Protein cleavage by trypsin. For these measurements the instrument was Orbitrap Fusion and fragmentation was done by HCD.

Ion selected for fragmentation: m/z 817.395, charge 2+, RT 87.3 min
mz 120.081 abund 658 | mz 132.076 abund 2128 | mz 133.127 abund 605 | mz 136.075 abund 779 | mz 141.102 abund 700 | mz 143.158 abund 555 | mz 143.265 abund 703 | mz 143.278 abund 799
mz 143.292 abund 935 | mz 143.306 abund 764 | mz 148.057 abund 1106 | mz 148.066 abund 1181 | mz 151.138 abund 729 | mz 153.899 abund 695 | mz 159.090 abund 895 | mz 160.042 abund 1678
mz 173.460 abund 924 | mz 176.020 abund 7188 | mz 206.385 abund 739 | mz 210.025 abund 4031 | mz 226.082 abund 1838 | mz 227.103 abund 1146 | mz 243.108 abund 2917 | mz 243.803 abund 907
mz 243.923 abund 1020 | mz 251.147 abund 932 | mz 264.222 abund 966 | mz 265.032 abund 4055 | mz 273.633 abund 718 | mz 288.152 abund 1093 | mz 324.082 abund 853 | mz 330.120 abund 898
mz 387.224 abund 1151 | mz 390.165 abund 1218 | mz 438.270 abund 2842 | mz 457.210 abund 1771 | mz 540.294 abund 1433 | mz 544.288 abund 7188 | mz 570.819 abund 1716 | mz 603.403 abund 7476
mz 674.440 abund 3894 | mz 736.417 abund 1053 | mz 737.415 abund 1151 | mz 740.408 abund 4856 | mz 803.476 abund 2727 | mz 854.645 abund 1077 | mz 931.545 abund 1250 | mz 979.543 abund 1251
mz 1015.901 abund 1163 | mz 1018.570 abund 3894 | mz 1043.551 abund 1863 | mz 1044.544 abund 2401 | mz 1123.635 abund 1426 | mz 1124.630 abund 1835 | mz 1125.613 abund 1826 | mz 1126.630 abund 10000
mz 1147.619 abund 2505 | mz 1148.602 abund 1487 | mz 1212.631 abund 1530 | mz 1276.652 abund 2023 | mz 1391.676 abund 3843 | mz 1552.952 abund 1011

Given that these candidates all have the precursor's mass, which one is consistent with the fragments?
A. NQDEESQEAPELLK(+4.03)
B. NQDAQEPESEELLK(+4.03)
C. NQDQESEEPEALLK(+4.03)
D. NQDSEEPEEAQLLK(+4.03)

A - NQDEESQEAPELLK(+4.03). b and y ion matches: 11 for A, 5 for B, 8 for C and 6 for D.

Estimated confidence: 0.99
Fragment ions:
  133.127 y1-H2O
  151.138 y1
  226.082 b2-NH3
  243.108 b2
  264.222 y2
  603.403 y5
  674.440 y6
  803.476 y7
  931.545 y8
  1018.570 y9
  1147.619 y10
  1276.652 y11
  1391.676 y12